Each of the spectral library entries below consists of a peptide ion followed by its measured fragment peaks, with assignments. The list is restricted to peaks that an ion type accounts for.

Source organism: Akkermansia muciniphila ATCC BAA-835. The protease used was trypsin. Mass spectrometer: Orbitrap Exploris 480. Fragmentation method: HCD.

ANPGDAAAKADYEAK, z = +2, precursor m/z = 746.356
129.102 11 y1-H2O
130.087 2 y1-NH3
147.113 6 y1
169.061 3 b2-NH3
186.087 7 b2
218.150 12 y2
270.109 8 PGD internal
341.144 5 PGDA internal
412.180 4 PGDAA internal
483.221 3 b11-NH3²⁺
510.256 6 y4
519.267 3 y10²⁺
605.292 3 y12²⁺
644.813 4 y13-H2O²⁺
653.817 100 y13²⁺
696.325 8 y6
710.841 5 y14²⁺
737.840 10 precursor-NH3²⁺
824.413 7 y7
895.454 11 y8
966.486 8 y9
982.462 3 b11
1037.528 6 y10
1152.556 4 y11
1209.576 5 y12
1306.629 11 y13
Estimated confidence: 99%

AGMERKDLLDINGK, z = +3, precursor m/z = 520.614
101.071 19 a2
104.053 12 immonium M
129.066 12 b2
129.102 100 y1-H2O
130.086 13 y1-NH3
147.113 20 y1
204.135 11 y2
318.178 12 y3
394.689 18 b7²⁺
431.264 13 y4
546.288 22 y5
565.288 13 b10²⁺
659.373 13 y6
716.383 16 y12²⁺
744.898 31 y13²⁺
Estimated confidence: 99%

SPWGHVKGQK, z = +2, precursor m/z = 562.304
110.071 9 immonium H
129.102 42 y1-H2O
130.086 14 y1-NH3
147.113 26 y1
157.097 59 a2
159.092 56 immonium W
185.092 39 b2
256.144 9 PW-CO internal
258.144 5 y2-NH3
284.139 10 PW internal
294.156 8 GHV internal
332.193 30 y3
348.711 7 y6²⁺
353.160 8 b3-H2O
371.171 14 b3
377.221 5 y7²⁺
381.167 8 WGH internal
422.251 7 GHVK internal
428.193 12 b4
442.278 6 y4-H2O
443.264 5 y4-NH3
460.288 30 y4
461.749 15 y8-NH3²⁺
470.262 48 y8²⁺
480.235 9 WGHV internal
489.252 8 b9²⁺
510.277 10 y9-NH3²⁺
518.788 84 y9²⁺
537.258 7 a5
553.299 43 precursor-H2O²⁺
559.356 26 y5
565.252 13 b5
577.288 5 PWGHV internal
636.326 11 a6
646.307 4 b6-H2O
664.320 20 b6
696.416 31 y6
736.415 10 y7-NH3
753.436 100 y7
792.412 9 b7
849.439 6 b8
922.495 9 y8-NH3
939.516 72 y8
977.498 19 b9
Estimated confidence: 99%

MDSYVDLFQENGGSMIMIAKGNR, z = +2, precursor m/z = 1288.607
175.119 23 y1
334.106 20 b3
346.184 53 y3
469.174 14 a4
474.281 39 y4
479.157 20 b4-H2O
497.167 14 b4
545.317 79 y5
658.400 30 y6
711.260 27 b6
789.442 46 y7
824.353 17 b7
933.477 20 y17²⁺
1033.572 15 y9
1234.644 27 y12
1235.639 31 y12 isotope
1280.102 34 precursor-NH3²⁺
1280.605 100 precursor-NH3²⁺ isotope
1348.693 30 y13
1349.687 40 y13 isotope
1477.730 22 y14
1478.727 30 y14 isotope
1605.793 20 y15
1606.798 35 y15 isotope
1752.871 17 y16
Estimated confidence: 99%

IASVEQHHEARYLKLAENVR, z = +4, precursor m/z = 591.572
110.071 15 immonium H
136.076 27 immonium Y
157.134 27 a2
159.113 11 SV-CO internal
175.119 13 y1
185.129 19 b2
187.108 6 SV internal
579.317 7 y14³⁺
665.020 11 y16³⁺
665.352 19 y16³⁺ isotope
666.889 13 y11²⁺
698.042 15 y17³⁺
701.395 9 y6
727.051 100 y18³⁺
731.414 11 y12²⁺
750.731 94 y19³⁺
799.941 23 y13²⁺
868.474 17 y14²⁺
932.507 8 y15²⁺
997.018 11 y16²⁺
Estimated confidence: 99%